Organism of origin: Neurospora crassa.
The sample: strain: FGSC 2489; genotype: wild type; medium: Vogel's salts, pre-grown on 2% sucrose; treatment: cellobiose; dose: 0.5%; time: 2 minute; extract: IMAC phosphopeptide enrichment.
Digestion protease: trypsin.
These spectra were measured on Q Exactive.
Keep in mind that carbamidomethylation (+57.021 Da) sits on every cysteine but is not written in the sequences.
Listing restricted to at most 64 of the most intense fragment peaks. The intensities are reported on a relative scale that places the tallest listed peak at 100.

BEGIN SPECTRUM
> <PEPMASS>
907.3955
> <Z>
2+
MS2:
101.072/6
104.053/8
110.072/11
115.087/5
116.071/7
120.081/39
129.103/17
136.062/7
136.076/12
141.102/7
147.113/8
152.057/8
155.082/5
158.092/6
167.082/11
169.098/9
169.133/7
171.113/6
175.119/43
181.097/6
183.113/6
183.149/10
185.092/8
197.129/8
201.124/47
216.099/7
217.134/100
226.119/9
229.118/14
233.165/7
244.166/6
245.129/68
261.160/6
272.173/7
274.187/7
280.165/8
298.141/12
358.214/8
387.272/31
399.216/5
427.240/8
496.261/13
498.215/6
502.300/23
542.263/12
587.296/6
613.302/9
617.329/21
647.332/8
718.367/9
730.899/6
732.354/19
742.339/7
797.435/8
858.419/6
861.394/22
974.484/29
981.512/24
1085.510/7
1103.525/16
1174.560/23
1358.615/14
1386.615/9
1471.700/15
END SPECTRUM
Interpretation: PFLS[Phospho]DAELEDDDLVR
Assignment confidence: 99%
Mods: phosphorylation on S4 | Formula: C75H117N18O32P | Mass error: -3.0 ppm | Explained intensity: 66% | Species: Neurospora crassa | Measured neutral mass: 1812.776 Da
Assigned peaks: 175.119 (y1), 274.187 (y2), 387.272 (y3), 502.300 (y4), 617.329 (y5), 732.354 (y6), 861.394 (y7), 974.484 (y8), 1103.525 (y9), 1174.560 (y10), 245.129 (b2), 358.214 (b3), 158.092 (y1-17), 1085.510 (y9-18), 1358.615 (y12-98), 1471.700 (y13-98), 427.240 (b4-98), 542.263 (b5-98), 613.302 (b6-98), 742.339 (b7-98), 217.134 (a2), 858.419 (p-98^2+), 201.124 (internal-DL-28), 229.118 (internal-DL), 233.165 (internal-FL-28), 261.160 (internal-FL), 120.081 (imm. F)